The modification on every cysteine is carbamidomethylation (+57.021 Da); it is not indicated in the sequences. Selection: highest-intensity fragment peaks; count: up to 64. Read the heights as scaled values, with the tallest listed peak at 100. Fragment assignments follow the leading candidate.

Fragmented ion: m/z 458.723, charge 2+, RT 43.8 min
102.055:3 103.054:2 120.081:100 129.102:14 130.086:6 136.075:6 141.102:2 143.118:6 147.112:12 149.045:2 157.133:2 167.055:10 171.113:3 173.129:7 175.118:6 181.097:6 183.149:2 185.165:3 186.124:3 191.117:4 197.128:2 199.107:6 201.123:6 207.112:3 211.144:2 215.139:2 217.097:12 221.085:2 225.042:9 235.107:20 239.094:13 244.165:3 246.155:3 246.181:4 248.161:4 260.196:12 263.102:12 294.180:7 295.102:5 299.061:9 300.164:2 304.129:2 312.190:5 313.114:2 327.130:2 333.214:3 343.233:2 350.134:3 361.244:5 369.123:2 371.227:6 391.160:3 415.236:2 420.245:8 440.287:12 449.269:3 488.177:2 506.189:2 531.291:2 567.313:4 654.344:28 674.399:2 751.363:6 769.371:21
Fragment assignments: [(147.112, "y1"), (246.181, "y2"), (333.214, "y3"), (420.245, "y4"), (567.313, "y5"), (654.344, "y6"), (769.371, "y7"), (263.102, "b2"), (350.134, "b3"), (129.102, "y1-H2O"), (130.086, "y1-NH3"), (751.363, "y7-H2O"), (235.107, "a2"), (120.081, "imm(F)")]
Match: FDSFSSVK
Confidence: very strong, 99%
Mods: none; Molecular formula: C42H61N9O14; Calculated mass: 915.4338 Da; Share of listed intensity explained: 52%; Bonds covered: 7 of 7; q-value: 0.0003; Measured neutral mass: 915.431 Da; Stretches of unproven order: none

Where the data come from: Taxonomy: Marchantia polymorpha. Sample details: run type: fraction series; material: thallus with rhizoids; pooled conditions: Tak-1, Tak-2, Mpfer-1, Mpmri-1; extract: strong cation exchange fractionation; fraction: SCX fraction 6. The digesting enzyme was trypsin. Which instrument and fragmentation? Q Exactive Plus and HCD.